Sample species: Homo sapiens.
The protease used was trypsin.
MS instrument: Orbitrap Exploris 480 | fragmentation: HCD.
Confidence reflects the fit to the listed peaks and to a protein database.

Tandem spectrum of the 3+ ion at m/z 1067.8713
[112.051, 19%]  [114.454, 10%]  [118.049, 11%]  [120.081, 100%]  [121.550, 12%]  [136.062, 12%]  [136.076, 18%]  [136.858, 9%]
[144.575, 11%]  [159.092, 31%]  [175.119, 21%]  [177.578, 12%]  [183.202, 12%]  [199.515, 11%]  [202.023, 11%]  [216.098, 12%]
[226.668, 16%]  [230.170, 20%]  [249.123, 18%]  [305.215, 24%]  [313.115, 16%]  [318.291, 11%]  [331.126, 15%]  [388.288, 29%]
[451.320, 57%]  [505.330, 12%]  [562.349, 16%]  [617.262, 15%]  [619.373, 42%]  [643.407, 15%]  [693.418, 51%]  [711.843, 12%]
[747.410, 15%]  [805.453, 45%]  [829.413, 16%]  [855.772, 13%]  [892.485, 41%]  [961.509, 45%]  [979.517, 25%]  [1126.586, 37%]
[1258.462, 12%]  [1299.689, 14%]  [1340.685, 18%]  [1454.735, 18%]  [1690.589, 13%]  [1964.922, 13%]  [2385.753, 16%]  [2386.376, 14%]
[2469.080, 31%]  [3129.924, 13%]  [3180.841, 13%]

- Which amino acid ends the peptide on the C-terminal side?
  It is lysine (K).

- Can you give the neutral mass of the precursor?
  Computed: 3200.592 Da. Method: (m/z − 1.00728) × 3.

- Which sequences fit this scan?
  (tmtpro)-SLNWSSFVDNTFAEEFTTQNQK(tmtpro), probability 0.99

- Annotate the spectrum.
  {"120.081": "imm F", "451.320": "y1", "693.418": "y3", "805.453": "b4", "961.509": "b6-H2O", "619.373": "b3", "892.485": "b5", "1126.586": "b7", "159.092": "imm W", "979.517": "b6", "305.215": "tag ion", "249.123": "internal TF", "1340.685": "b9", "1454.735": "b10", "313.115": "internal DNT-H2O", "562.349": "y2-NH3", "331.126": "internal DNT", "1299.689": "y8", "216.098": "internal NT", "505.330": "b2"}

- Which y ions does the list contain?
  y1, y3 and y8.

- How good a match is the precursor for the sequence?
  theoretical_mz=1067.8710; error=+0.3 ppm.

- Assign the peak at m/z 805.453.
  The ion observed at m/z 805.453 is b4. It represents the first 4 residues (SLNW), charge 1+.

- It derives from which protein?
  LIM domain and actin-binding protein 1 (LIMA1, Q9UHB6), residues 704 to 725.